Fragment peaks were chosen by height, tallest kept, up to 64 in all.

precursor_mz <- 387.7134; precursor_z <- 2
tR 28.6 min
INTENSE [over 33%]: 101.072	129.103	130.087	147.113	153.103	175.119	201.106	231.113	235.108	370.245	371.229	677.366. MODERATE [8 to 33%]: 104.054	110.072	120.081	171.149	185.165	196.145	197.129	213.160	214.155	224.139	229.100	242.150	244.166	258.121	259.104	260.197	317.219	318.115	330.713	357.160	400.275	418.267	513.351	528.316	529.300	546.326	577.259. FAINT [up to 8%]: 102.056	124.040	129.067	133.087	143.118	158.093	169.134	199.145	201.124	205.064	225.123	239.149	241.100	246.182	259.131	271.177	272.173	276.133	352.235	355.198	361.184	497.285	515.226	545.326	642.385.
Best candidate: PMQTGIK (0.99)
Molecular formula: C33H59N9O10S; Precursor mass error: +2.2 ppm; Bonds covered: 6 of 6; Cleavage: one end was not made by the enzyme; Order not shown by the fragments: none
Interpreted peaks: imm(Q) (101.07) | imm(M) (104.05) | y1-H2O+ (129.10) | y1-NH3+ (130.09) | y1+ (147.11) | a2+ (201.11) | y4-NH3++ (201.12) | b2+ (229.10) | y2+ (260.20) | y3+ (317.22) | b3+ (357.16) | y4+ (418.27) | b5+ (515.23) | y5-H2O+ (528.32) | y5-NH3+ (529.30) | y5+ (546.33) | y6+ (677.37)

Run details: Sample origin: Homo sapiens. The sample: run type: pooled QC; method: Q Exactive HF-X, label-free data-dependent acquisition, unfractionated. Digestion enzyme: trypsin. The spectra were recorded with HCD fragmentation.